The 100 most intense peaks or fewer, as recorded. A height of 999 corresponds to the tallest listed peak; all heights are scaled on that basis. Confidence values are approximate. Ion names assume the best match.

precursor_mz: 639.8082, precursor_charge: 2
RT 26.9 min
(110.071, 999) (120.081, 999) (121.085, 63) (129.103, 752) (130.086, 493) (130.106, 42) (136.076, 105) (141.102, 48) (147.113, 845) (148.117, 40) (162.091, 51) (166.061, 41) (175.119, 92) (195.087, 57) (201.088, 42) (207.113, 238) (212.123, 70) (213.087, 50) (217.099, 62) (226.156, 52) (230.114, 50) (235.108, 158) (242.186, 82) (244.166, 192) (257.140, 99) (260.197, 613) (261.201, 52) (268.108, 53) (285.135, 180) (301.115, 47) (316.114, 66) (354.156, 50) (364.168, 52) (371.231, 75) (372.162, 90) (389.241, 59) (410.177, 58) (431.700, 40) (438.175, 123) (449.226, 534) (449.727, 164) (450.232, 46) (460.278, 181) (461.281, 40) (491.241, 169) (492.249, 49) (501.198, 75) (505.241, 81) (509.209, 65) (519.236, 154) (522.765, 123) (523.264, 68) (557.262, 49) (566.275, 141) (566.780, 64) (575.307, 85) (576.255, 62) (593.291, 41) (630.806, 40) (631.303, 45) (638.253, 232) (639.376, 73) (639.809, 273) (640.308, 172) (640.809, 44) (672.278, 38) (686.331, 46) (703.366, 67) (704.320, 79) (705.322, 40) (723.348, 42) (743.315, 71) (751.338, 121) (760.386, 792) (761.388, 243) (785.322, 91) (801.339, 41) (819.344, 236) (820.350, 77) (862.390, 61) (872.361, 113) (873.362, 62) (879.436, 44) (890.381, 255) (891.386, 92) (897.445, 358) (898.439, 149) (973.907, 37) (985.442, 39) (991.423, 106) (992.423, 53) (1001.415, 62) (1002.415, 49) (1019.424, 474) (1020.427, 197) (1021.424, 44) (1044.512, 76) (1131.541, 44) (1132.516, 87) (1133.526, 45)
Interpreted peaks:
- 110.07: imm(H)
- 120.08: imm(F)
- 121.09: imm(F) 13C
- 129.10: y1-H2O
- 130.09: y1-NH3
- 130.11: y1-H2O 13C
- 147.11: y1
- 148.12: y1 13C
- 195.09: int. HG
- 201.09: int. AE
- 207.11: a2
- 217.10: b2-H2O
- 235.11: b2
- 242.19: y2-H2O
- 257.14: int. FH-CO
- 260.20: y2
- 261.20: y2 13C
- 285.14: int. FH
- 301.12: int. GQD
- 316.11: int. DAE
- 364.17: b3-H2O
- 371.23: y3-H2O
- 389.24: y3
- 410.18: b7²⁺
- 438.18: int. HGQD
- 449.23: y8²⁺
- 449.73: y8²⁺ 13C
- 450.23: y8²⁺ 13C2
- 460.28: y4
- 461.28: y4 13C
- 491.24: a4
- 492.25: a4 13C
- 519.24: b4
- 522.77: y9²⁺
- 523.26: y9²⁺ 13C
- 566.28: y10²⁺
- 566.78: y10²⁺ 13C
- 575.31: y5
- 576.26: b5
- 630.81: prec-H2O²⁺
- 631.30: prec-NH3²⁺
- 639.81: prec²⁺
- 640.31: prec²⁺ 13C
- 640.81: prec²⁺ 13C2
- 686.33: y6-NH3
- 703.37: y6
- 704.32: b6
- 705.32: b6 13C
- 760.39: y7
- 761.39: y7 13C
- 801.34: b7-H2O
- 819.34: b7
- 820.35: b7 13C
- 862.39: a8
- 879.44: y8-H2O
- 890.38: b8
- 891.39: b8 13C
- 897.45: y8
- 991.42: a9
- 992.42: a9 13C
- 1001.42: b9-H2O
- 1002.42: b9-H2O 13C
- 1019.42: b9
- 1020.43: b9 13C
- 1021.42: b9 13C2
- 1044.51: y9
- 1131.54: y10
- 1132.52: b10
- 1133.53: b10 13C
Matches:
1) FSFHGQDAELK (99%)
Modified residues: none | Chemical formula: C58H83N15O18 | Calculated monoisotopic mass: 1277.6041 Da | Precursor mass error: -1.7 ppm | Cleavages seen: 10 of 10 | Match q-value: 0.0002 | Observed mass: 1277.602 Da | Order not fixed by the main ion series: none

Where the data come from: The peptides come from proteins digested with trypsin. Fragmentation by HCD.